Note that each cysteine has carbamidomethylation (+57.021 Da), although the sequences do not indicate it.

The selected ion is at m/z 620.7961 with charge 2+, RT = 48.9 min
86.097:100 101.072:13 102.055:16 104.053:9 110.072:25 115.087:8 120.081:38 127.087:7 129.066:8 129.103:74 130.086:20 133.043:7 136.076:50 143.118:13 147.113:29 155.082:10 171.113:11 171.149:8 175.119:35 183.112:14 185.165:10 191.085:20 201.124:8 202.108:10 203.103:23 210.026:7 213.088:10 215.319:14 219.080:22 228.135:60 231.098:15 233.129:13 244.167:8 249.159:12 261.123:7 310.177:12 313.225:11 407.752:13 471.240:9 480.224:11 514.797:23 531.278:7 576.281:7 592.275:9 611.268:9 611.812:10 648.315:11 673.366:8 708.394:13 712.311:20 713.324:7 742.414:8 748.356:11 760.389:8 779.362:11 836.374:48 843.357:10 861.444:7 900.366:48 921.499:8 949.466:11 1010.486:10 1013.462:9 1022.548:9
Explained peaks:
mz,ion
86.097,L/I immonium
101.072,a2
104.053,M immonium
129.066,b2
175.119,y1
228.135,b3
480.224,y4
576.281,y11-H2O++
611.268,y5
648.315,y6-CH4SO
712.311,y6
836.374,y8-CH4SO
843.357,y7
900.366,y8
949.466,y9-CH4SO
1013.462,y9
Leading candidate: AGVIGMTMSM(ox)AR
Estimated confidence: fairly high, 90%
Other candidates: AGVIGMTM(ox)SMAR [very low, 10%]
Modifications: oxidation on M10
Formula: C49H89N15O16S3
Calculated mass: 1239.5774 Da
Intensity explained: 37%
Backbone bonds with an ion: 8 of 11
Protein match: 3-oxoacyl-[acyl-carrier-protein] reductase (Esi_0002_0211, D7FQ82)
Measured neutral mass: 1239.578 Da
Residues whose order the peaks leave open: A1-G2, S9-A11

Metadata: The sample was obtained from Ectocarpus siliculosus. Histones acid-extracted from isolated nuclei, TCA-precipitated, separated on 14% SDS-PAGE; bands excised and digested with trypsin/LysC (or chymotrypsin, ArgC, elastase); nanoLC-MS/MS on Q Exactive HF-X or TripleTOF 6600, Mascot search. Recorded for this sample: strain: Ec32; material: histones from isolated nuclei; extract: acid-extracted histones, SDS-PAGE gel band, protease digest. Enzymatic digestion was performed using trypsin. The instrument in this experiment was Q Exactive HF-X; ions were fragmented by HCD.